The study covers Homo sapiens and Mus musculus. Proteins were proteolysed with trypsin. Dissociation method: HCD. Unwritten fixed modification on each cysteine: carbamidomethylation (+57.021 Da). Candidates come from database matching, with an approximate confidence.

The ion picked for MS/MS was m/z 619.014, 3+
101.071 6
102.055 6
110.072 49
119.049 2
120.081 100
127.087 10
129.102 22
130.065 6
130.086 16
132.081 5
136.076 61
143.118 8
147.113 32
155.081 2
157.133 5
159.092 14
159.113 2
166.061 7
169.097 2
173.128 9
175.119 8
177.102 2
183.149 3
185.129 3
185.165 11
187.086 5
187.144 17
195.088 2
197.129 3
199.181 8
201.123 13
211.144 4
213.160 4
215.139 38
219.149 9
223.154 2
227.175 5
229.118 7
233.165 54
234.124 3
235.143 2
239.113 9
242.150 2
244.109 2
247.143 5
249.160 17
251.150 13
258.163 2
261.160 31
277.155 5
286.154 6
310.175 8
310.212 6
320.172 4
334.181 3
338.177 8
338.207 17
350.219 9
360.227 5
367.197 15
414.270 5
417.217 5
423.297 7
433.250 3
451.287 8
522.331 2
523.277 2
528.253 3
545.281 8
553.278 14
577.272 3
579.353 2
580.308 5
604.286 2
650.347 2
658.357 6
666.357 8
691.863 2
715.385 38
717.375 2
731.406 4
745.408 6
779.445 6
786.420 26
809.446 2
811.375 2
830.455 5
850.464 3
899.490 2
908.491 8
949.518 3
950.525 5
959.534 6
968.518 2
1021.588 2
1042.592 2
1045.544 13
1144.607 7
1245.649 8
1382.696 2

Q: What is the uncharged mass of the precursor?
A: 1854.020 Da, calculated as (m/z − 1.00728) × 3.

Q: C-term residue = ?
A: Lysine (K)

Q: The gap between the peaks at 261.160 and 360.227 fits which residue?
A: The gap equals 99.067 and corresponds to valine (V), which has a residue mass of 99.068.

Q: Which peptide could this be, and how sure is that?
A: LFVIHTVHELLWGYK
How sure: almost certain, 99%
Next best: none

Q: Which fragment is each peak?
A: {"147.113": "y1", "310.175": "y2", "367.197": "y3", "553.278": "y4", "666.357": "y5", "779.445": "y6", "908.491": "y7", "1045.544": "y8", "523.277": "y8²⁺", "1144.607": "y9", "1245.649": "y10", "691.863": "y11²⁺", "261.160": "b2", "360.227": "b3", "129.102": "y1-H2O", "130.086": "y1-NH3", "233.165": "a2", "173.128": "int(TV-CO)", "185.165": "int(VI-CO)", "199.181": "int(LL-CO)", "201.123": "int(TV)", "213.160": "int(VI)", "219.149": "int(FV-CO)", "223.154": "int(IH-CO)", "227.175": "int(LL)", "239.113": "int(HT)", "244.109": "int(WG)", "247.143": "int(FV)", "251.150": "int(IH)", "350.219": "int(VIH)", "102.055": "imm(E)", "110.072": "imm(H)", "120.081": "imm(F)", "136.076": "imm(Y)", "159.092": "imm(W)"}